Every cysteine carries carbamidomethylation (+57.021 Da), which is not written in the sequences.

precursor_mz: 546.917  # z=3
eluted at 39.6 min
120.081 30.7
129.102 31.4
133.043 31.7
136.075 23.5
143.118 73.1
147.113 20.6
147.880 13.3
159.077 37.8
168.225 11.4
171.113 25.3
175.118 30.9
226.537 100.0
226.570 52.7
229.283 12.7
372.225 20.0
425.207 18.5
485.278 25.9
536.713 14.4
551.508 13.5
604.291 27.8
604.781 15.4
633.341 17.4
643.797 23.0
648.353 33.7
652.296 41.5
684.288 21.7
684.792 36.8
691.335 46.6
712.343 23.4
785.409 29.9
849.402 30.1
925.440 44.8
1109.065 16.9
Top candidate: TGICGSDVHYM[Oxidation]VAGR (highly likely)
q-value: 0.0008 | Measured neutral mass: 1637.729 Da | Stretches of unproven order: T1-G2, G5-V8, Y10-G14
Fragment assignments:
133.043,C(cam) immonium
136.075,Y immonium
159.077,b2
175.118,y1
425.207,y7++
604.291,y11++
652.296,y12-CH4SO++
684.288,y12++
712.343,y6
785.409,y7-CH4SO
849.402,y7

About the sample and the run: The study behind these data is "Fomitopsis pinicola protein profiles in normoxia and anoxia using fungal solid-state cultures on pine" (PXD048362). The sample under study is from Fomitopsis pinicola. Protease for the digest: trypsin. Spectrometer: Orbitrap Exploris 480.